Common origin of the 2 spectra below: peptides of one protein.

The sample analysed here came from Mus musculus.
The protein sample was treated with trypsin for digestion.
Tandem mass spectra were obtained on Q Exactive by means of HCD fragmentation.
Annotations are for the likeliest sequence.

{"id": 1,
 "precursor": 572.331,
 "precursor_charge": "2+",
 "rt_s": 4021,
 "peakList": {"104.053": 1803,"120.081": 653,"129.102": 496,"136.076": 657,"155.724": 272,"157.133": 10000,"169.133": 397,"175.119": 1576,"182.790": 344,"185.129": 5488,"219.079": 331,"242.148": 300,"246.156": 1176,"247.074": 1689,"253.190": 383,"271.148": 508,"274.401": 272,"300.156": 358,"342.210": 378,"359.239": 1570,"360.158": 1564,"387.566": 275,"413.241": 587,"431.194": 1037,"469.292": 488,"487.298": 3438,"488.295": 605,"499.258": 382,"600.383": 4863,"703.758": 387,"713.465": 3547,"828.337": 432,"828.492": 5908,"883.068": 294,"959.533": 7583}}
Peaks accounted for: {"175.119": "y1 +R", "246.156": "y2 +A", "359.239": "y3 +L", "487.298": "y4 +Q", "600.383": "y5 +L", "713.465": "y6 +L", "828.492": "y7 +D", "959.533": "y8 +M", "185.129": "b2 +AL", "431.194": "b4 +MD", "342.210": "y3-NH3", "157.133": "a2", "219.079": "internal MD-CO", "242.148": "internal LQ", "247.074": "internal MD", "360.158": "internal LMD", "104.053": "immonium M"}
Peptide: ALMDLLQLAR 0.99

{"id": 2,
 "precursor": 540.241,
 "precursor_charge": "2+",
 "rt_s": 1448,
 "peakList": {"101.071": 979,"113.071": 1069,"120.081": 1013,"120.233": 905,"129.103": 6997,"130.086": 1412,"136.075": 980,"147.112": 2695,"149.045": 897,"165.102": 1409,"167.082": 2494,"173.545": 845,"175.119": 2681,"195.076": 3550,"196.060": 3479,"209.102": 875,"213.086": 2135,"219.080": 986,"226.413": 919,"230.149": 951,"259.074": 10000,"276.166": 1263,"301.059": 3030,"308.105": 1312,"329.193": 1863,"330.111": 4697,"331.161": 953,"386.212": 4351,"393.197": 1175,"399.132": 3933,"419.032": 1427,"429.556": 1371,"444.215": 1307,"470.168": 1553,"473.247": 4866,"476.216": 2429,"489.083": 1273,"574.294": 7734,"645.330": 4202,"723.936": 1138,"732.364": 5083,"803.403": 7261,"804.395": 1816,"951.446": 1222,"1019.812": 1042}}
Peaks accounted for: {"175.119": "y1 +R", "329.193": "y3 +PG", "386.212": "y4 +G", "473.247": "y5 +S", "574.294": "y6 +T", "645.330": "y7 +A", "732.364": "y8 +S", "803.403": "y9 +A", "393.197": "y9-H2O²⁺", "213.086": "b2-CH4SO", "259.074": "b2-H2O", "330.111": "b3-H2O", "219.080": "internal M[Oxidation]A", "331.161": "internal ASAT"}
Peptide: EM[Oxidation]ASATSGPGR 0.99

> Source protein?
Kinesin-like protein KIF22 (Kif22, Q3V300).

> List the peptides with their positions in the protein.
EMASATSGPGR (13-23), ALMDLLQLAR (145-154).

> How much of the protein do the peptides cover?
3% coverage, from 21 of 660 residues.